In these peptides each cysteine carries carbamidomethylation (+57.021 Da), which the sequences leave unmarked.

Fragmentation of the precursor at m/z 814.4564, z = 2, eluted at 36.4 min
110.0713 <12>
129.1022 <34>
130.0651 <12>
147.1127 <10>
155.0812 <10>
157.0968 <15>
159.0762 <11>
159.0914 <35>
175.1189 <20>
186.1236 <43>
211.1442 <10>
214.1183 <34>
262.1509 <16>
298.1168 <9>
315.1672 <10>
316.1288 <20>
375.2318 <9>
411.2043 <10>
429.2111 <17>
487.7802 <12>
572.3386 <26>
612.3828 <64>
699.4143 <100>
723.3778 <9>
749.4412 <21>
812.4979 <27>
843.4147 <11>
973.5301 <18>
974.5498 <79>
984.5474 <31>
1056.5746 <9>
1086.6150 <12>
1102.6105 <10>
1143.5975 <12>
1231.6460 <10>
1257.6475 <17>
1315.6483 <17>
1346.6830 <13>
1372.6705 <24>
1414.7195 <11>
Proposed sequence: EWLLLSAKDPSAVAK
Estimated confidence: 90%
Competing matches: none
Molecular formula: C75H122N18O22 | Theoretical neutral mass: 1626.8981 Da | Precursor mass error: +0.1 ppm | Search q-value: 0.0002 | Neutral mass: 1626.898 Da | Order taken from the database: E1-W2, S6-D9, P10-A14
Ion assignments: 159.0914 = immonium W; 129.1022 = y1-H2O; 572.3386 = y6; 316.1288 = b2; 973.5301 = y10; 429.2111 = b3; 1086.6150 = y11; 411.2043 = b3-H2O; 147.1127 = y1; 1056.5746 = b9; 298.1168 = b2-H2O
Probable co-eluting peptide: WSGPLSLQEVDEQPQHPLQVR (3+, m/z 815.09): 175.1189 = y1; 612.3828 = y5; 749.4412 = y6; 974.5498 = y8; 1102.6105 = y9; 1231.6460 = y10; 1346.6830 = y11

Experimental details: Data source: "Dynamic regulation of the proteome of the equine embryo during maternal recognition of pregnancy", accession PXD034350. The material is from Equus caballus. Conditions of this sample: material: embryo (conceptus). Digestion: trypsin. Note that the data were acquired on Q Exactive HF with HCD fragmentation.